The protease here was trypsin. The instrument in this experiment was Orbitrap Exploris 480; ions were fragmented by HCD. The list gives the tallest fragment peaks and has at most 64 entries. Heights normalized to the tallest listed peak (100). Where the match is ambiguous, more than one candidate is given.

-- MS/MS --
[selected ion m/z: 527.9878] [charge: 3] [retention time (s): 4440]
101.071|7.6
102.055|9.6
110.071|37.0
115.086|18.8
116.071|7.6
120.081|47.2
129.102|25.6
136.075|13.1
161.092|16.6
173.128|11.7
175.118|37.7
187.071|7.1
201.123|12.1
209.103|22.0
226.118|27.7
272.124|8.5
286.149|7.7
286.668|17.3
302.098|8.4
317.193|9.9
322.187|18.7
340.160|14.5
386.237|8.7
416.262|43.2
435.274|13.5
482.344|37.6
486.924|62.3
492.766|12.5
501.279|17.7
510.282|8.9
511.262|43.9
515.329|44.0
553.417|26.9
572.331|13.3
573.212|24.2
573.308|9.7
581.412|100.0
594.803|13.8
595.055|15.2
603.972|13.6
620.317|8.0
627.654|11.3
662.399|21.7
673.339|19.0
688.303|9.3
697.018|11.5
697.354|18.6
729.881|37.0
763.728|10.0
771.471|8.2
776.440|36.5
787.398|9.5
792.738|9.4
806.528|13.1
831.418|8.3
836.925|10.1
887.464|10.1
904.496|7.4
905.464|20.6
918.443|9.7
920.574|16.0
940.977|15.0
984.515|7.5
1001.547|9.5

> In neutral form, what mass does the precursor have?
1580.942 Da, i.e. (m/z − 1.00728) × 3.

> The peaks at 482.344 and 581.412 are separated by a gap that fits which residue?
The residue mass of valine (V) is 99.068, which matches the gap of 99.068.

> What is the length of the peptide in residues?
14 residues long.

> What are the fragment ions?
y1 +R 175.12, y3 +AA 317.19, y4 +V 416.26, y5 +V 515.33, y6 +F 662.40, y7 +N 776.44, y8 +Q 904.50, y9 +P 1001.55, y9++ 501.28, b4 482.34, b5 +V 581.41, b7 +PQ 806.53, b8 +N 920.57, y8-NH3 887.46, y9-NH3++ 492.77, b2-NH3++ 120.08, a5 553.42, internal-PQN 340.16, immonium Q 101.07

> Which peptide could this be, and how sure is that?
- RVLIVPQNFVVAAR | 99%

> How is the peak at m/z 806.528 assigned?
The peak at m/z 806.528 is the ion b7, which here means the first 7 residues (RVLIVPQ), charge 1+.

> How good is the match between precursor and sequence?
The error is -6.3 ppm relative to the theoretical m/z of 527.9911.

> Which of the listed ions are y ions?
y1, y3, y4, y5, y6, y7, y8 and y9.